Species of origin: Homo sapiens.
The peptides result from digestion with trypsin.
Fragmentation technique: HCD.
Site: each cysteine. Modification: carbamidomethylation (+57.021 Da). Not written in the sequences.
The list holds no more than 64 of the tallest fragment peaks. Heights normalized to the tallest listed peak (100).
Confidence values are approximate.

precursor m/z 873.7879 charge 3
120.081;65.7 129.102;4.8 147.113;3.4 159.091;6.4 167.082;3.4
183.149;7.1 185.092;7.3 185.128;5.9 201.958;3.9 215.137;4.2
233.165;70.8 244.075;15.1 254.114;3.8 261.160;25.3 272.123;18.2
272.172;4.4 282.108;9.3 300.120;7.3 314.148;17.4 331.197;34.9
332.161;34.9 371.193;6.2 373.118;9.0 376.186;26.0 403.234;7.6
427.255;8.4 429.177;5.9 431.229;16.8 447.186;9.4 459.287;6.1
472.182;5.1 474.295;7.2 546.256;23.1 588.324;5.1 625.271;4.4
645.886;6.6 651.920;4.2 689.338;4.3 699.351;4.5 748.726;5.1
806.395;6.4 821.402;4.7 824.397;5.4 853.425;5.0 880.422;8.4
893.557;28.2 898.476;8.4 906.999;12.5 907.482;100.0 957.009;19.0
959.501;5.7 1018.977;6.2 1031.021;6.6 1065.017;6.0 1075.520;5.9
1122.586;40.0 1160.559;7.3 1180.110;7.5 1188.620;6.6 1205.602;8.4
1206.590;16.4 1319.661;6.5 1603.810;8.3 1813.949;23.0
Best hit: FLDPSFVPITNSLTQELQ[+0.9840]EKPSK
P(correct): 95%
Calculated monoisotopic mass: 2618.3479 Da
Error: -2.3 ppm
Share of listed intensity explained: 68%
From protein: Alpha-N-acetylneuraminate alpha-2,8-sialyltransferase ST8SIA3 (ST8SIA3, O43173)
Position in protein: 67-89
Observed mass: 2618.342 Da
Stretches of unproven order: F1-L2, P4-F6, P8-I9, T10-L13, T14-Q15, E16-Q18, P21-S22
Explained peaks:
120.081;65.7(imm(F)) 129.102;4.8(y1-H2O) 147.113;3.4(y1) 159.091;6.4(none) 167.082;3.4(internal-PS-H2O)
183.149;7.1(none) 185.092;7.3(internal-PS) 185.128;5.9(none) 201.958;3.9(none) 215.137;4.2(internal-IT)
233.165;70.8(a2) 244.075;15.1(none) 254.114;3.8(none) 261.160;25.3(b2) 272.123;18.2(none)
272.172;4.4(none) 282.108;9.3(internal-DPS-H2O) 300.120;7.3(internal-DPS) 314.148;17.4(internal-PSF-H2O) 331.197;34.9(y3)
332.161;34.9(internal-PSF) 371.193;6.2(internal-QEL) 373.118;9.0(none) 376.186;26.0(b3) 403.234;7.6(none)
427.255;8.4(none) 429.177;5.9(none) 431.229;16.8(internal-PSFV) 447.186;9.4(internal-DPSF) 459.287;6.1(y4)
472.182;5.1(none) 474.295;7.2(none) 546.256;23.1(none) 588.324;5.1(y5) 625.271;4.4(none)
645.886;6.6(none) 651.920;4.2(none) 689.338;4.3(b6-H2O) 699.351;4.5(none) 748.726;5.1(y20^3)
806.395;6.4(b7) 821.402;4.7(none) 824.397;5.4(none) 853.425;5.0(none) 880.422;8.4(none)
893.557;28.2(none) 898.476;8.4(y16-H2O^2) 906.999;12.5(none) 907.482;100.0(y16^2) 957.009;19.0(y17^2)
959.501;5.7(y8) 1018.977;6.2(none) 1031.021;6.6(none) 1065.017;6.0(none) 1075.520;5.9(none)
1122.586;40.0(y20^2) 1160.559;7.3(none) 1180.110;7.5(y21^2) 1188.620;6.6(y10) 1205.602;8.4(none)
1206.590;16.4(none) 1319.661;6.5(none) 1603.810;8.3(y14) 1813.949;23.0(y16)